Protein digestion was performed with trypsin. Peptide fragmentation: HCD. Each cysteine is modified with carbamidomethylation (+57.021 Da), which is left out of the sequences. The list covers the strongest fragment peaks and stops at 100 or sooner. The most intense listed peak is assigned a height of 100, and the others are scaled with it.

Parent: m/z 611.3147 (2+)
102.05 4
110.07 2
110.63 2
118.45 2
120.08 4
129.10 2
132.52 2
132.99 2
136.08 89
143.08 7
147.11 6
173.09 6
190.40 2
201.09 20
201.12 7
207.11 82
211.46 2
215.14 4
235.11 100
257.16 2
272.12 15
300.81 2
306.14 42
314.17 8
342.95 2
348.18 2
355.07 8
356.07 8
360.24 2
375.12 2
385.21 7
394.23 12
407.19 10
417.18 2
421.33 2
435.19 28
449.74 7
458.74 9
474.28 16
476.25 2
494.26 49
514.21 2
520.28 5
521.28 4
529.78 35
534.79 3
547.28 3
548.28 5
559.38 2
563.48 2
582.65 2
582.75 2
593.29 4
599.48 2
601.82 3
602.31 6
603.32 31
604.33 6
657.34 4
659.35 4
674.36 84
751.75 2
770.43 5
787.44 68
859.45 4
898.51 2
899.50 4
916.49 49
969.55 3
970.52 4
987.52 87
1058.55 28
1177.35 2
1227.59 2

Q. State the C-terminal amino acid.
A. Residue: lysine (K).

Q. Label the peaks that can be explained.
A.
| m/z | ion |
|---|---|
| 147.11 | y1 |
| 360.24 | y3 |
| 474.28 | y4 |
| 603.32 | y5 |
| 674.36 | y6 |
| 787.44 | y7 |
| 394.23 | y7²⁺ |
| 916.49 | y8 |
| 458.74 | y8²⁺ |
| 987.52 | y9 |
| 494.26 | y9²⁺ |
| 1058.55 | y10 |
| 529.78 | y10²⁺ |
| 235.11 | b2 |
| 306.14 | b3 |
| 435.19 | b4 |
| 129.10 | y1-H2O |
| 449.74 | y8-H2O²⁺ |
| 417.18 | b4-H2O |
| 207.11 | a2 |
| 407.19 | a4 |
| 602.31 | precursor-H2O²⁺ |
| 143.08 | internal AA |
| 173.09 | internal AE-CO |
| 201.09 | internal AE |
| 272.12 | internal AAE |
| 314.17 | internal AEL |
| 385.21 | internal AAEL |
| 102.05 | E immonium |
| 136.08 | Y immonium |

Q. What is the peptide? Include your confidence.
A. YAAELAENRGK - 99%

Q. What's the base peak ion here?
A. The peak at m/z 235.11 is the ion b2, which here means the first 2 residues (YA), charge 1+.